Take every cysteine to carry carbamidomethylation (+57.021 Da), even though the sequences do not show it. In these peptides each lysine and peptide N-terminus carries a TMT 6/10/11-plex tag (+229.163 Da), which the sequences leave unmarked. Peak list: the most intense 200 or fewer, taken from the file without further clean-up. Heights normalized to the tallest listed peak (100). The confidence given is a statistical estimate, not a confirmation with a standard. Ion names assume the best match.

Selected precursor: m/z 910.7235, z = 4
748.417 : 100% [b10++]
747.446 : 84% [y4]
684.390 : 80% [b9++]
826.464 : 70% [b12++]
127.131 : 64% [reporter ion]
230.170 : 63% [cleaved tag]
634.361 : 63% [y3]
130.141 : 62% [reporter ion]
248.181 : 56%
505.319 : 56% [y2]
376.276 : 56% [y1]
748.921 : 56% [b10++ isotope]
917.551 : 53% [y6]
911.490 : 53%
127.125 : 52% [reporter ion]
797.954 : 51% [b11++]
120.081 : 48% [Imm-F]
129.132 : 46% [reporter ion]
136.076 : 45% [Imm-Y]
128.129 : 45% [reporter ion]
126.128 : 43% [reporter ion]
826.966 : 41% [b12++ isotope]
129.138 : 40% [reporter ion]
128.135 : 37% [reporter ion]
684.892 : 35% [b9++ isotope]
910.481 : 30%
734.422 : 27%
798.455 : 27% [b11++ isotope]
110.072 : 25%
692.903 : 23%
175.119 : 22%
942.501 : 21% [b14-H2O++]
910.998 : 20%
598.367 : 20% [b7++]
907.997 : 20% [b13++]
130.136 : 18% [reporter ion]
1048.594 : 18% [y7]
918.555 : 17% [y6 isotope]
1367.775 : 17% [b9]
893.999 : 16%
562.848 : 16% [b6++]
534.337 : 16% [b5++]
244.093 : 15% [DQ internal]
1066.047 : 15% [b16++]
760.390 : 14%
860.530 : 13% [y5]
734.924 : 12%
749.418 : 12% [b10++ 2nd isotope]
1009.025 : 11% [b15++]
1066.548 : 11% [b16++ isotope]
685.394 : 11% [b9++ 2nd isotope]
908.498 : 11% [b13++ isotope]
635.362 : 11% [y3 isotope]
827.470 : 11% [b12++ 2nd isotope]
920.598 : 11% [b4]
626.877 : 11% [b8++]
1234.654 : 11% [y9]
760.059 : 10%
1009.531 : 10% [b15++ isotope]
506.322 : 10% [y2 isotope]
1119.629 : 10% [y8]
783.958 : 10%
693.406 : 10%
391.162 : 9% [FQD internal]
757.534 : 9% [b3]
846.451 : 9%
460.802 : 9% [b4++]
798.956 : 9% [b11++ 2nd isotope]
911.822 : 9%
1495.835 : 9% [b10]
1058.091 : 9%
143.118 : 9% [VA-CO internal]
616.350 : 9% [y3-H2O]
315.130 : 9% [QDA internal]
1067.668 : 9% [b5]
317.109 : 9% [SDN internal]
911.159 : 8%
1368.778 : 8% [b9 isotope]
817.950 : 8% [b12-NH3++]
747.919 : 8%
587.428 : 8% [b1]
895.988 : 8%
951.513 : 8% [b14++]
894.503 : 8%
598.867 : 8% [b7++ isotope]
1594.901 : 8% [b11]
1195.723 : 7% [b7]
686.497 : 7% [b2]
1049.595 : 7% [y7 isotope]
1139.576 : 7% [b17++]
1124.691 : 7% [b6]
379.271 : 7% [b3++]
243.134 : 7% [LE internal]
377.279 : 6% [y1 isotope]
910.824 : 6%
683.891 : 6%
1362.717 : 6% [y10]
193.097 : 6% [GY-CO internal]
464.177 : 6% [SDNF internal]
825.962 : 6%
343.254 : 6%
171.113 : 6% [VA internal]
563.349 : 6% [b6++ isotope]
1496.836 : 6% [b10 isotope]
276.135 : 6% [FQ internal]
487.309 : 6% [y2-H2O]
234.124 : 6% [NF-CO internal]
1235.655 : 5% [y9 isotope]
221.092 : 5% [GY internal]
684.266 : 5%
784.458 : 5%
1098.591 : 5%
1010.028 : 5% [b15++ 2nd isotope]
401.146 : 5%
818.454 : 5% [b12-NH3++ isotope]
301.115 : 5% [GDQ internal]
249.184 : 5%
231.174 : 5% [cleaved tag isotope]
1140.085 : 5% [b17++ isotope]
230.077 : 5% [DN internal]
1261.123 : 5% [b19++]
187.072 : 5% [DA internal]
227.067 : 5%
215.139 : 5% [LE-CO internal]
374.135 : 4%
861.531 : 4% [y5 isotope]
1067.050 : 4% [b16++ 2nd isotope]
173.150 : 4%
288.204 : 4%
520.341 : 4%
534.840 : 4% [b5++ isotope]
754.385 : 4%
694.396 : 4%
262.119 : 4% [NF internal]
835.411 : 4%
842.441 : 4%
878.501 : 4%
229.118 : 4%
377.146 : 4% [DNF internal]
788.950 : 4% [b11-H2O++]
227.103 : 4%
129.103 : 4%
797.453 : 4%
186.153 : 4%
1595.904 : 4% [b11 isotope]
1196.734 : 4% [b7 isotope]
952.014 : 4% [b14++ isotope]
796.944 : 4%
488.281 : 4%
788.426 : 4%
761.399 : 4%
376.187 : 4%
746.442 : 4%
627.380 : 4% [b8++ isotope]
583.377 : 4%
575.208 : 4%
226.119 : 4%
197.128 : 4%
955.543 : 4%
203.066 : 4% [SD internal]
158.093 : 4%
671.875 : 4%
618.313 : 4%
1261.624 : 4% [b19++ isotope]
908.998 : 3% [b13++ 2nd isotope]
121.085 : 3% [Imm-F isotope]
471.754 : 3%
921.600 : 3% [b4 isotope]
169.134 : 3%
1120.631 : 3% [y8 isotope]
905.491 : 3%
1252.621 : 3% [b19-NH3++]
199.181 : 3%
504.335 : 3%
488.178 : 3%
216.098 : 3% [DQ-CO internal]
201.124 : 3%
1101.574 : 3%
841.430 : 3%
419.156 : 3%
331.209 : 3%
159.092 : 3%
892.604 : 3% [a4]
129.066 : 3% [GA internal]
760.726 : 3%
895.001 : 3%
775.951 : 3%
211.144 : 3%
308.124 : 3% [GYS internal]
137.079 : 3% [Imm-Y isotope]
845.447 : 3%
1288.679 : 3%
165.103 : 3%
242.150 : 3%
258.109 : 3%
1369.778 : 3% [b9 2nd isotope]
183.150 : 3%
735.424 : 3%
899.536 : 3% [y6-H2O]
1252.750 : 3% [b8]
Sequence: KVAYFGAGDQVGYSDNFQDAMGILEEK, probability 99%
Mods: only the fixed ones; Mass error: +3.1 ppm; Matched intensity: 77%; Cleavages seen: 26 of 26; Species: Synechococcus elongatus; Observed mass: 3638.865 Da; Order not shown by the fragments: none

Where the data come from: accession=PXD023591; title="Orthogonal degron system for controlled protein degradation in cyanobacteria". Species: Synechococcus elongatus PCC 7942 = FACHB-805. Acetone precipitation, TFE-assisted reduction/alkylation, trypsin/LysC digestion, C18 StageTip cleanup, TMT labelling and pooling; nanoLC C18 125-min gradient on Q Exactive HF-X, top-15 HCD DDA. Conditions of this sample: strain: PCC 7942; method: TMT labelling, nanoLC-MS/MS Q Exactive HF-X, HCD DDA; mixed conditions: uninduced, 2 h induced, 4 h induced degron system (3 replicates each). The proteins were cleaved with trypsin.